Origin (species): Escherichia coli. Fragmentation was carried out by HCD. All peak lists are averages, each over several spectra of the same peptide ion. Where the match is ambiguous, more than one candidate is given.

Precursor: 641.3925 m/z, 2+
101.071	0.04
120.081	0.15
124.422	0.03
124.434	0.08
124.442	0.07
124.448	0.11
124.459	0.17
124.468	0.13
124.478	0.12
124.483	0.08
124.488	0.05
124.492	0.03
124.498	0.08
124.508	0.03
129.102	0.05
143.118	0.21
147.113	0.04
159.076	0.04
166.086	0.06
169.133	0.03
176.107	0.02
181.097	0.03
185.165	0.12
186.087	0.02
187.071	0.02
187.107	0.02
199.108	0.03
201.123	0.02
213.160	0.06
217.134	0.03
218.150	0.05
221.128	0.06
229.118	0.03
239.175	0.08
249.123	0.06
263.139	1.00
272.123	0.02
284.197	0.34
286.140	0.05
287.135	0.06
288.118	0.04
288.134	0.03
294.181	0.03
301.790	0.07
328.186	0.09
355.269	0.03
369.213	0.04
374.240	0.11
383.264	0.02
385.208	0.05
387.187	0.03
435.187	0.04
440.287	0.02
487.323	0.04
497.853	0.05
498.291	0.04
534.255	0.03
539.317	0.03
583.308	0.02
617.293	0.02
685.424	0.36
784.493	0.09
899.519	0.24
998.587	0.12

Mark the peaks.
147.113: y1 +K
218.150: y2 +A
374.240: y4 +GV
487.323: y5 +I
685.424: y7 +PT
784.493: y8 +V
899.519: y9 +D
998.587: y10 +V
284.197: b3 +GLL
383.264: b4 +V
498.291: b5 +D
129.102: y1-18
201.123: y2-17
143.118: a2
355.269: a4
328.186: internal LVD
369.213: internal PTIG
539.317: internal PTIGVA

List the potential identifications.
1. GLLVDVPTIGVAK, 99%

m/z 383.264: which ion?
m/z 383.264 = b4; the first 4 residues (GLLV), charge 1+.